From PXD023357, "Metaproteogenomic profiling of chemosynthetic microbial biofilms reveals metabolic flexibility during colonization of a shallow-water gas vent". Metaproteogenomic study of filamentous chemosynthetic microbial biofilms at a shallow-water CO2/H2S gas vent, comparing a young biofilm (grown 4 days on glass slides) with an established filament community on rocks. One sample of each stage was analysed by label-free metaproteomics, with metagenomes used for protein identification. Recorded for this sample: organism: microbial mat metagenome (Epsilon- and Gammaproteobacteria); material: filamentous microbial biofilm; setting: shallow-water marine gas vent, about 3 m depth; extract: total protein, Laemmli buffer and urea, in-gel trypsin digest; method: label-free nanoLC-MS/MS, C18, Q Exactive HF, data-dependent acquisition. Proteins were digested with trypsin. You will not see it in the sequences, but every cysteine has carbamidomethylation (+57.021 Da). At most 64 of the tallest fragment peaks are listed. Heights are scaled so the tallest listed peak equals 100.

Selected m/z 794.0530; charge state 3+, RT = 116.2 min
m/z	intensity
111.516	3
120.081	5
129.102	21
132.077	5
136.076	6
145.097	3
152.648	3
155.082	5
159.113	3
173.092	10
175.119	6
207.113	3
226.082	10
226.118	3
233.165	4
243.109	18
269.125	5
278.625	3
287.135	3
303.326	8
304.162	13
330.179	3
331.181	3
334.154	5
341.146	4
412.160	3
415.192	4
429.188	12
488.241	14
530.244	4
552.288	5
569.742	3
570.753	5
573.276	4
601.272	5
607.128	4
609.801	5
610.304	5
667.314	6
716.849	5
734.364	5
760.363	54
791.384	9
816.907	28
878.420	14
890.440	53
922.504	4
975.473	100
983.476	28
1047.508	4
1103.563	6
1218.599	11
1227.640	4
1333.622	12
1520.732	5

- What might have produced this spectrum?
  ATNQWFISVDDKPSGSEETLR, probability 0.99

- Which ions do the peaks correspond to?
  imm. F 120.081, a2 145.097, b2-18 155.082, b2 173.092, y1 175.119, internal NQ 243.109, b3-18 269.125, b3 287.135, internal WF 334.154, b4 415.192, internal NQW 429.188, y9^2 488.241, y10^2 552.288, a5 573.276, b5 601.272, y11^2 609.801, y11^2 isotope 610.304, y12^2 667.314, y13^2 716.849, y6 734.364, y14^2 760.363, y7 791.384, y15^2 816.907, y8 878.420, y16^2 890.440, y9 975.473, y17^2 983.476, y10 1103.563, y11 1218.599, y12 1333.622

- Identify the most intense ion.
  m/z 975.473 is due to y9, that is, the last 9 residues (PSGSEETLR), charge 1+.

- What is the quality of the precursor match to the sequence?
  The theoretical m/z is 794.0520, which gives an error of +1.2 ppm.

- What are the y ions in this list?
  y1, y6, y7, y8, y9, y10, y11, y12, y13, y14, y15, y16 and y17.